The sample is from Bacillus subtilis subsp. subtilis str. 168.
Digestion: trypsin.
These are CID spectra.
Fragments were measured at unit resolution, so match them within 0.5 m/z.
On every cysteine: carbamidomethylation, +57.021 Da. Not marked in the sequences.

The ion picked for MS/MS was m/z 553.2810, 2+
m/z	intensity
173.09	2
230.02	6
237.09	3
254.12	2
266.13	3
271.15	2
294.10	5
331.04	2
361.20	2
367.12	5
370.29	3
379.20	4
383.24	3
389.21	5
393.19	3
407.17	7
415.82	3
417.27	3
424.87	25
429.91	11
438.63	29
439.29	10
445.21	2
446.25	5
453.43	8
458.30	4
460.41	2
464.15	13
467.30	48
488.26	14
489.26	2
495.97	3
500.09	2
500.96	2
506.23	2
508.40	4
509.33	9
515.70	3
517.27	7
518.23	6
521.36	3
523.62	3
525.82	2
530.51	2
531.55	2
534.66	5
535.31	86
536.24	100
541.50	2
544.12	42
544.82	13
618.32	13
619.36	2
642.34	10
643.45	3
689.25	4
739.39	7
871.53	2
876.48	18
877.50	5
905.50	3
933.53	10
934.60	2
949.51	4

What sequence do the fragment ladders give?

For precursor m/z 553.2810 and charge 2+: neutral mass 1104.547 Da.

Here is the y series, read from the C-terminus and starting from water plus a proton (19.018):
y2 173.09: +154.07 = perhaps G + P (order unknown)
y3 230.02: +56.93 = G
y4 367.12: +137.10 = H
y5 464.15: +97.03 = P
y6 521.36: +57.21 = G
y7 618.32: +96.96 = P
y8 689.25: +70.93 = A
y10 949.51: +260.26 = perhaps E + M, or F + L/I, or L/I + M(+15.99), or P + Y (order unknown)
From the final y ion to the whole peptide (MH+): 156.04 = R

b ions in order from the N-terminus, measured from a proton (1.007):
b2 254.12: +253.11 = perhaps P + R (order unknown)
b3 417.27: +163.15 = Y
b4 488.26: +70.99 = A
b6 642.34: +154.08 = perhaps G + P (order unknown)
b7 739.39: +97.05 = P
b8 876.48: +137.09 = H
b9 933.53: +57.05 = G
Last b ion to whole peptide (MH+, less water): 154.01 = perhaps G + P (order unknown)

Given the precursor mass, the b ion at 254.12 and the y ion at 949.51 break bonds that are 97.07 apart: P

From these steps alone: RPYAPGPHG(154.07 Da).

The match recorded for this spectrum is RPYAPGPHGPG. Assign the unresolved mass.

PG weighs 154.074, for the gap of 154.07.
Calculated mass 1104.546 Da; observed 1104.547 Da.

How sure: confident
Identified fragments: 173.09 y2, 230.02 y3, 237.09 b2-NH3, 254.12 b2, 367.12 y4, 389.21 a3, 417.27 b3, 429.91 b8-H2O++, 438.63 b8++, 446.25 y5-H2O, 464.15 y5, 467.30 b9++, 488.26 b4, 489.26 b4 13C, 521.36 y6, 544.12 p-H2O++, 618.32 y7, 619.36 y7 13C, 642.34 b6, 643.45 b6 13C, 689.25 y8, 739.39 b7, 876.48 b8, 877.50 b8 13C, 905.50 a9, 933.53 b9, 934.60 b9 13C, 949.51 y10